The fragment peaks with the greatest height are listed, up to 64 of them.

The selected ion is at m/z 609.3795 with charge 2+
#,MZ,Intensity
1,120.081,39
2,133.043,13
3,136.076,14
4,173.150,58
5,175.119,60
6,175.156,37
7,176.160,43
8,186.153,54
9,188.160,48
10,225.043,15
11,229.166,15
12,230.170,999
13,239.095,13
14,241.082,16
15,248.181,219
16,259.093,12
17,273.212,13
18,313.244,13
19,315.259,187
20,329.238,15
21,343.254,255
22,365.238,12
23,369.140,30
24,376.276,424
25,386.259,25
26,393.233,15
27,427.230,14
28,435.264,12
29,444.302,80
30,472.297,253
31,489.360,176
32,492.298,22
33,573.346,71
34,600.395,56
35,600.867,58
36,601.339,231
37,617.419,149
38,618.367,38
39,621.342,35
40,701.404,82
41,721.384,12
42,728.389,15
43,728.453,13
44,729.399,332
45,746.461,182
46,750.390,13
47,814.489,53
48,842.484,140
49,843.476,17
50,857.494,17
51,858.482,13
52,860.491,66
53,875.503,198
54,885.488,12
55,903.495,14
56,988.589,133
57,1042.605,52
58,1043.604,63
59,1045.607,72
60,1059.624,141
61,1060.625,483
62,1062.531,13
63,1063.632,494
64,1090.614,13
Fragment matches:
tag ion: 230.170
y1: 376.276
b5: 729.399
b1: 343.254
b2: 472.297
b3: 601.339
y6: 875.503
a1: 315.259
y5: 746.461
y2: 489.360
y4: 617.419
b6: 842.484
a5: 701.404
a2: 444.302
a3: 573.346
prec-NH3++: 600.867
y4-NH3: 600.395
a6: 814.489
y6-H2O: 857.494
internal-EE-H2O: 241.082
y6-NH3: 858.482
y5-H2O: 728.453
internal-EE: 259.093
Ranking:
* [TMT6plex]-LEEAGIK[TMT6plex] [95%]
Modifications: a TMT 6/10/11-plex tag on the N-terminus and a TMT 6/10/11-plex tag on K7
Molecular formula: C49[13C]8H98N10[15N]2O16
Theoretical neutral mass: 1216.7433 Da
Mass error: +1.0 ppm
Matched intensity: 62%
Cleavages seen: 5 of 6
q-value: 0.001
Protein's organism: Homo sapiens
Order not fixed by the main ion series: A4-G5

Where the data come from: Organism of origin: Homo sapiens. Experimental condition: material: lung tissue; clinical group: never-smoker lung adenocarcinoma without EGFR or ALK alteration; extract: tryptic peptides, high-pH reversed-phase fraction, global proteome; fraction: 11. The digestion used trypsin. Precursors were fragmented using HCD; instrument: Q Exactive.